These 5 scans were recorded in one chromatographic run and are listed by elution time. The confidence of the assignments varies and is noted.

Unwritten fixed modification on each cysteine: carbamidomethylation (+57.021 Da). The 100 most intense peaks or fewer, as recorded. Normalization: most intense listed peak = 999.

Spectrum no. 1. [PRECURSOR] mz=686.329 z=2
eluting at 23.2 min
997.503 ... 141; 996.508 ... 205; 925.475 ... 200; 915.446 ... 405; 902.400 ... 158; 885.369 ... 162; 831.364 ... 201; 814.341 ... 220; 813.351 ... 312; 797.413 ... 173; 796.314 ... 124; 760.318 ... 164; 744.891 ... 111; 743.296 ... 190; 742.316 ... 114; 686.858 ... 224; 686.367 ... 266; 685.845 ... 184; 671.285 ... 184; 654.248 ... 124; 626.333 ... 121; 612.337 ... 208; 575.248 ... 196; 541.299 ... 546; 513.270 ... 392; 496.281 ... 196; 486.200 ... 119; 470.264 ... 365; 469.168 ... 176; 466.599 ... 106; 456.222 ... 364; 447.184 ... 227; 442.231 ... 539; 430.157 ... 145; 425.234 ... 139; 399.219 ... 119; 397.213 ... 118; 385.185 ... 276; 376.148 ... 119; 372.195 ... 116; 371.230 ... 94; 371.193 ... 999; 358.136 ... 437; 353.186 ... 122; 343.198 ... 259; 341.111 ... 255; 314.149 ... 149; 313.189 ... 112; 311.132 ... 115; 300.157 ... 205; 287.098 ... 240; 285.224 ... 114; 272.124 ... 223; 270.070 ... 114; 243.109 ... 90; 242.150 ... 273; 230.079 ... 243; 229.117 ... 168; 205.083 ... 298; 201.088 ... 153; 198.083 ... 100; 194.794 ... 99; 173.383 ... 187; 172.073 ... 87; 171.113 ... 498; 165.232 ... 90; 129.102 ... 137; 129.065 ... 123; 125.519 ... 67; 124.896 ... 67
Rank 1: no reliable match
Precursor neutral mass: 1370.643 Da

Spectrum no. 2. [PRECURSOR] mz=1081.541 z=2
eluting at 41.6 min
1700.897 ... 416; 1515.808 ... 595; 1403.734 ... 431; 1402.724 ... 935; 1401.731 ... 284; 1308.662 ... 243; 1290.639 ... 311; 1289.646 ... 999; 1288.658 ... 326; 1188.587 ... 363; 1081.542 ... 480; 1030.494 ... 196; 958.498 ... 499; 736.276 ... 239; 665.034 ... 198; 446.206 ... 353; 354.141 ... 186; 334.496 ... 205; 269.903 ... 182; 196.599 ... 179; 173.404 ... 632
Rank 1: no confident match
Precursor neutral mass: 2161.067 Da

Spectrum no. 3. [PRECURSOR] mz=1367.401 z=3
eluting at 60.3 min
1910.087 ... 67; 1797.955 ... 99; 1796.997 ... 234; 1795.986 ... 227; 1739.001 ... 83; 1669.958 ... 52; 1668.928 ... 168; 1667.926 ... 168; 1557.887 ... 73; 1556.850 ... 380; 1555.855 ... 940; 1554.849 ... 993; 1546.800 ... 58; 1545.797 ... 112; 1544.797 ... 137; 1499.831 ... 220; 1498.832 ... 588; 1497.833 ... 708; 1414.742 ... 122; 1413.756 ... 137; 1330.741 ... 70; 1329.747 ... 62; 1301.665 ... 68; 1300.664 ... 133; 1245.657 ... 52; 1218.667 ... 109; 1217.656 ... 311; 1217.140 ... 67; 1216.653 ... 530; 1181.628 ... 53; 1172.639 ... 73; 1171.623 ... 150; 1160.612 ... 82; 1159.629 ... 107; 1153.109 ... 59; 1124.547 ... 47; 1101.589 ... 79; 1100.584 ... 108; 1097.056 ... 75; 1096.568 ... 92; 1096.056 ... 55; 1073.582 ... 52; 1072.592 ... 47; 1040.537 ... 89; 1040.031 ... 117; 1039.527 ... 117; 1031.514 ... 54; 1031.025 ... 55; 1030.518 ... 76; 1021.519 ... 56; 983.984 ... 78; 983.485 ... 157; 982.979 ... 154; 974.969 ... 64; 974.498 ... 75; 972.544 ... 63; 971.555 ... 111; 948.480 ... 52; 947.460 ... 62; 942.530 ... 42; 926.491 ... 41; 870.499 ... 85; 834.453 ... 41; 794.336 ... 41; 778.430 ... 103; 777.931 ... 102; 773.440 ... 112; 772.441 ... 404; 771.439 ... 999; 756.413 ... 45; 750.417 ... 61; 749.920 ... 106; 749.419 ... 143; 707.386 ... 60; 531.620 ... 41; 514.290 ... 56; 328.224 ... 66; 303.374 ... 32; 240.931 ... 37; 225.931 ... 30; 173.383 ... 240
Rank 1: unidentified
Precursor neutral mass: 4099.181 Da
A peptide near this m/z would explain some peaks: TAEVLKDETLAELMSFDAILLGAIGPAIGSTTVPSGILER, charge 3, m/z 1367.07; its peaks: b5 514.290, y7 771.439, y8 870.499, y9 971.555, b10 1100.584, y11 1159.629, b11 1171.623, y12 1216.653, b12 1300.664, b13 1413.756, y15 1497.833, b14 1544.797, y16 1554.849, y17 1667.926, y19 1795.986

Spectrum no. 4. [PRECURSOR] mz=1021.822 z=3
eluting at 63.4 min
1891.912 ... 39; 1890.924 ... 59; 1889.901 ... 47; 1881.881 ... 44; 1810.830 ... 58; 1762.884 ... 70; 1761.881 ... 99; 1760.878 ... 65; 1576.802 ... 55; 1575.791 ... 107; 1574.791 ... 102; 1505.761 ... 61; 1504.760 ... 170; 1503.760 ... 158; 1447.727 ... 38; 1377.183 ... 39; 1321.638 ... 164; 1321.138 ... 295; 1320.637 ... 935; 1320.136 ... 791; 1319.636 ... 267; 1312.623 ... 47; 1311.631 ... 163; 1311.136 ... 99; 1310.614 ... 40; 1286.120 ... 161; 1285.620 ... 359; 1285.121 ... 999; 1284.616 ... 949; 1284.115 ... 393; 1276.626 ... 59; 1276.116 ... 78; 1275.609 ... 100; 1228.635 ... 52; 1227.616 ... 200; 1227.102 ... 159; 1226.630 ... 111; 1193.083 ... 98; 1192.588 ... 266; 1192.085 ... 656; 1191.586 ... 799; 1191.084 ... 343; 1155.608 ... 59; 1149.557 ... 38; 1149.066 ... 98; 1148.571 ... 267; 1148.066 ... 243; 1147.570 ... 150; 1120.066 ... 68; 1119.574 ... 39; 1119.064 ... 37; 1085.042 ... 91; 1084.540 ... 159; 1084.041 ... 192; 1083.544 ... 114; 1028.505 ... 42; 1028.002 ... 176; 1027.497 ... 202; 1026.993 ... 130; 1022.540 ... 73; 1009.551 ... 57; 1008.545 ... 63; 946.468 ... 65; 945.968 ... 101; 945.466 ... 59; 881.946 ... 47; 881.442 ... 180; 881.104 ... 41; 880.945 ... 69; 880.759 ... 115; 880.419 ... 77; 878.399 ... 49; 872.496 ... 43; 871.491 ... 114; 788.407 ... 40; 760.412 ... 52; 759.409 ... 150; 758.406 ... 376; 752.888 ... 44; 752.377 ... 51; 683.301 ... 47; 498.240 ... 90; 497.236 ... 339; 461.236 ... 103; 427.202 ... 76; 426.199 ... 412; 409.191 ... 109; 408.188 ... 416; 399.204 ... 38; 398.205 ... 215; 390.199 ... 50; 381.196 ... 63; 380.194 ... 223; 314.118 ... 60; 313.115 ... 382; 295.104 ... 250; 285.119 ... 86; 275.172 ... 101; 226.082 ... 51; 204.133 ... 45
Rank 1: no confident match
Precursor neutral mass: 3062.444 Da

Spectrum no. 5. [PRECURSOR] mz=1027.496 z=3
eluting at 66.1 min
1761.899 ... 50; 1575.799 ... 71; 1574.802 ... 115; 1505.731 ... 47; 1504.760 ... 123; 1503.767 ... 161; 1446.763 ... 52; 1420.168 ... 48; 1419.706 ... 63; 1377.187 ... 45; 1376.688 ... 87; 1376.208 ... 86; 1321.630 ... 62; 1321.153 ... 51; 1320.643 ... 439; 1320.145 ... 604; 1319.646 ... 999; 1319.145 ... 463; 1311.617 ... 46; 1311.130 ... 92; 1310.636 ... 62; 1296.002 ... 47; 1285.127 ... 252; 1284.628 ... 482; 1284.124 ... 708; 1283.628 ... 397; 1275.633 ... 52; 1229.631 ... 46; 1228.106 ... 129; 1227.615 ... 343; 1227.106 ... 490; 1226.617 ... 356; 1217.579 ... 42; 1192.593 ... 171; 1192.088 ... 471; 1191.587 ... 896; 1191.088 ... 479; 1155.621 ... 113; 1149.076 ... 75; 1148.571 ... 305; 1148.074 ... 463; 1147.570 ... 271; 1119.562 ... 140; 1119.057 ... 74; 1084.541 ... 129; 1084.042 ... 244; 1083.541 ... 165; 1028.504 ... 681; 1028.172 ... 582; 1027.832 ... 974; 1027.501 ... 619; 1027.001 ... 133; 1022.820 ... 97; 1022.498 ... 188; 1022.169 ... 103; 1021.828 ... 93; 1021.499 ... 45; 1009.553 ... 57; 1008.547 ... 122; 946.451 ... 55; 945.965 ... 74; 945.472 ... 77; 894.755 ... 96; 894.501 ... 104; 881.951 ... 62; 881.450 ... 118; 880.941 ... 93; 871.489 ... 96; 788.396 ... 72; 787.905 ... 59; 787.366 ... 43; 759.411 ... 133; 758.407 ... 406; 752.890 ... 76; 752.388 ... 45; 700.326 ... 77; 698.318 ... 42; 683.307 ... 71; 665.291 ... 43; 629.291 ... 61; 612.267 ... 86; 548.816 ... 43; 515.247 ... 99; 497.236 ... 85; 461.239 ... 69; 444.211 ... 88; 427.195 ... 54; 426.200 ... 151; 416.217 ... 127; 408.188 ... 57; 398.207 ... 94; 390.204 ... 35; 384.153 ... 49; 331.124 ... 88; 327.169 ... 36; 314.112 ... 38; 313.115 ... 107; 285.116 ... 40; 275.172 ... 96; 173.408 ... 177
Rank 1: not identified
Precursor neutral mass: 3079.466 Da
A peptide near this m/z would explain some peaks: ANGSIANASGALYEWAGGYAFHLPTVADAGK, charge 3, m/z 1027.17; its peaks: y3 275.172, y5 461.239, y8 758.407, y9 871.489, y10 1008.547, y11 1155.621, y15 1503.767, y16 1574.802

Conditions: The sample was obtained from Ferrimicrobium acidiphilum DSM 19497. The sample: strain: DSM 19497; material: cells. Protein cleavage by trypsin. Peptides were fragmented with HCD and the spectra were recorded on Orbitrap Fusion.